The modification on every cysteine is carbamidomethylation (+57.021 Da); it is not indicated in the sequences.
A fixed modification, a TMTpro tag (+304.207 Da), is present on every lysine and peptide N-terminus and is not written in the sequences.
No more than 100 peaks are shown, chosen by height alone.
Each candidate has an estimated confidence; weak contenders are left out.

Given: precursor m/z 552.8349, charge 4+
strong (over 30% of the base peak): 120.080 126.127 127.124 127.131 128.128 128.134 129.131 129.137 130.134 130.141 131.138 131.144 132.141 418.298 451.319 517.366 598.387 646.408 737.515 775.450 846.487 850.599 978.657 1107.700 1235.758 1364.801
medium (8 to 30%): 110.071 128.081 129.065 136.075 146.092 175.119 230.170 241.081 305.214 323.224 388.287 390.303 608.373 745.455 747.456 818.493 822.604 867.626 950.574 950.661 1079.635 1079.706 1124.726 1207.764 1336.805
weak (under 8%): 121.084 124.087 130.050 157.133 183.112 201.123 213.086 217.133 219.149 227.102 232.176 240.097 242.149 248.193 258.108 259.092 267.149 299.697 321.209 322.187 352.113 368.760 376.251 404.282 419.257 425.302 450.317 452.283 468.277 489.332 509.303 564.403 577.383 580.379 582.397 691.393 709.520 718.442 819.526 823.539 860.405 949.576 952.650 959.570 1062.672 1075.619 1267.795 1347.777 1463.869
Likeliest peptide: KLQEQEVFFK
Estimated probability: 0.99
Not ruled out: none in contention
Molecular formula: C85[13C]21H169N17[15N]6O26
Monoisotopic mass: 2207.3136 Da
Error: -1.4 ppm
Bonds covered: 9 of 9
Taxon: Mus musculus
Precursor neutral mass: 2207.310 Da
Peak assignments: immonium F (120.080) | immonium F+i (121.084) | tag reporter (126.127) | tag reporter (127.124) | tag reporter (127.131) | tag reporter (128.128) | tag reporter (128.134) | tag reporter (129.131) | tag reporter (129.137) | tag reporter (130.134) | tag reporter (130.141) | tag reporter (131.138) | tag reporter (131.144) | tag reporter (132.141) | QE-H2O internal (240.097) | LQ internal (242.149) | QE internal (258.108) | y2²⁺ (299.697) | cleaved tag (305.214) | y1 (451.319) | y2-H2O (580.379) | y2 (598.387) | a1 (709.520) | b1 (737.515) | y3 (745.455) | a2 (822.604) | b2 (850.599) | a3 (950.661) | b3 (978.657) | a4 (1079.706) | b4 (1107.700) | a5 (1207.764) | b5 (1235.758) | a6 (1336.805) | b6-NH3 (1347.777) | b6 (1364.801) | b7 (1463.869)

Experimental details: The specimen is from Mus musculus. Recorded for this sample: material: chondrocytes; extract: total protein (unenriched); fraction: 01. Protein digestion was performed with trypsin. Mass spectrometer: Orbitrap Fusion Lumos.